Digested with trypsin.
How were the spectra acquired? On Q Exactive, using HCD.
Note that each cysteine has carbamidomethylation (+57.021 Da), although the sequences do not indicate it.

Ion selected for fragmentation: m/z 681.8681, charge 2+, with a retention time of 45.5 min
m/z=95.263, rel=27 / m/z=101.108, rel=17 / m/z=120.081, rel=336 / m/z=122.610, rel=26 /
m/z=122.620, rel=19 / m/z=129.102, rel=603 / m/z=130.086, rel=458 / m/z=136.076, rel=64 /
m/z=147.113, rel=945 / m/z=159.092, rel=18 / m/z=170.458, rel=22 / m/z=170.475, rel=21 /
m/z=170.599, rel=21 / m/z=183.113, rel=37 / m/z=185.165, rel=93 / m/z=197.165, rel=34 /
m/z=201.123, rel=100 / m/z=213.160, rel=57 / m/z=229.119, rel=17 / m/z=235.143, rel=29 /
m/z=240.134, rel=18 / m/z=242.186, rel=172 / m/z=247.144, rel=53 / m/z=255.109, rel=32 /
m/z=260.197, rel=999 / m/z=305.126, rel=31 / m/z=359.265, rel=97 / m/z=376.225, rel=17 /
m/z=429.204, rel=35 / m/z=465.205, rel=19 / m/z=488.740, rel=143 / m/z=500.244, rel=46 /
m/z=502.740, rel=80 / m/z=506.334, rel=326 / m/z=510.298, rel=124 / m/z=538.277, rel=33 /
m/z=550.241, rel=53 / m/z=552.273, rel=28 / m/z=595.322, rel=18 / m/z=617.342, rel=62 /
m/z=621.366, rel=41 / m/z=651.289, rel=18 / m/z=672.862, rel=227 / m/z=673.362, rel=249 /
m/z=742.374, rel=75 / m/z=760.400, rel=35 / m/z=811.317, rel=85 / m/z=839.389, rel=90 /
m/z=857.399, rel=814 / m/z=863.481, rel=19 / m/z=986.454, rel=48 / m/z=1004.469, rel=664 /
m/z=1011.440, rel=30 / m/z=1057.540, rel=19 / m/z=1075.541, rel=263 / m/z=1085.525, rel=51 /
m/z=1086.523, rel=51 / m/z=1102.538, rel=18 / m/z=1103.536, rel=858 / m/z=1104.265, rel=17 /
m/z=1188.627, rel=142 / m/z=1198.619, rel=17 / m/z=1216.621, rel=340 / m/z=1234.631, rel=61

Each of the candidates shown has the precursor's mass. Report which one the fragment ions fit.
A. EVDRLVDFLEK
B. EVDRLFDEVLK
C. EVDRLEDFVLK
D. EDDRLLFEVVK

EVDRLEDFVLK, listed as C. For the b and y ions, the match counts are 7 for A, 14 for B, 18 for C and 5 for D.

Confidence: 0.99
Annotated peaks:
| m/z | ion |
|---|---|
| 101.108 | imm(K) |
| 120.081 | imm(F) |
| 129.102 | y1-18 |
| 130.086 | y1-17 |
| 147.113 | y1 |
| 185.165 | internal VL-28 |
| 201.123 | a2 |
| 213.160 | internal VL |
| 229.119 | b2 |
| 242.186 | y2-18 |
| 247.144 | internal FV |
| 260.197 | y2 |
| 359.265 | y3 |
| 429.204 | b7^2+ |
| 500.244 | b4 |
| 502.740 | b8^2+ |
| 506.334 | y4 |
| 510.298 | y8^2+ |
| 552.273 | b9^2+ |
| 595.322 | b5-18 |
| 617.342 | y10^2+ |
| 621.366 | y5 |
| 672.862 | p-18^2+ |
| 673.362 | p-18^2+ isotope |
| 742.374 | b6 |
| 839.389 | b7-18 |
| 857.399 | b7 |
| 863.481 | y7 |
| 986.454 | b8-18 |
| 1004.469 | b8 |
| 1075.541 | a9 |
| 1085.525 | b9-18 |
| 1086.523 | b9-18 isotope |
| 1103.536 | b9 |
| 1188.627 | a10 |
| 1198.619 | b10-18 |
| 1216.621 | b10 |